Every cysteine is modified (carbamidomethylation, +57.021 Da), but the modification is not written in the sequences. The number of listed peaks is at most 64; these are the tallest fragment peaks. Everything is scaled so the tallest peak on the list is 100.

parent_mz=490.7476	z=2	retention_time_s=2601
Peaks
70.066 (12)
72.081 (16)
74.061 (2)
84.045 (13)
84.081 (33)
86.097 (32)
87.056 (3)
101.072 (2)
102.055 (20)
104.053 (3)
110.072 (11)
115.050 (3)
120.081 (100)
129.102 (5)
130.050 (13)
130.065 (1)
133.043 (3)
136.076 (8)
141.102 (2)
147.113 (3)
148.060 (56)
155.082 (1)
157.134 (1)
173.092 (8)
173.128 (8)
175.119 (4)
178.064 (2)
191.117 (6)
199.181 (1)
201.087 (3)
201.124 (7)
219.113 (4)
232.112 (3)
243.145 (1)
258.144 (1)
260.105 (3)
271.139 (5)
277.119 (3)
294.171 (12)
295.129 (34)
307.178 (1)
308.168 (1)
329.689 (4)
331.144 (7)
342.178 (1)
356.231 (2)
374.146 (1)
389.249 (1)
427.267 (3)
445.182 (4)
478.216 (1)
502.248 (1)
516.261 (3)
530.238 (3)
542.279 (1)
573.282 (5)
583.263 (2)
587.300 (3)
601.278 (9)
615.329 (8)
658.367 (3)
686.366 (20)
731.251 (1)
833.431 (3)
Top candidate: IK[GG]CVAFE
Confidence: probable
Other possibilities: -
PTMs: a diglycine remnant of ubiquitin on K2 | Chemical formula: C43H69N11O13S | Calculated mass: 979.4797 Da | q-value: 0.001
Identified fragments: 120.081 imm F, 148.060 y1, 295.129 y2, 86.097 imm L/I, 686.366 b5, 102.055 imm E, 72.081 imm V, 84.045 imm E-H2O, 130.050 y1-H2O, 615.329 b4, 331.144 int. CVA, 191.117 int. AF-CO, 573.282 int. K[GG]CVA, 219.113 int. AF, 277.119 y2-H2O, 133.043 imm C(cam), 658.367 a5, 833.431 b6, 232.112 int. CV-CO, 516.261 b3, 260.105 int. CV, 356.231 b2, 502.248 int. K[GG]CV, 308.168 b4 2+

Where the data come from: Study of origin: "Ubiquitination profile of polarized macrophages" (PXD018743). Organism: Mus musculus. Experimental condition: material: macrophages; treatment: interleukin-4; extract: K-ε-GG ubiquitin remnant peptide enrichment. Proteins were proteolysed with trypsin. Instrument and fragmentation method: Q Exactive, HCD.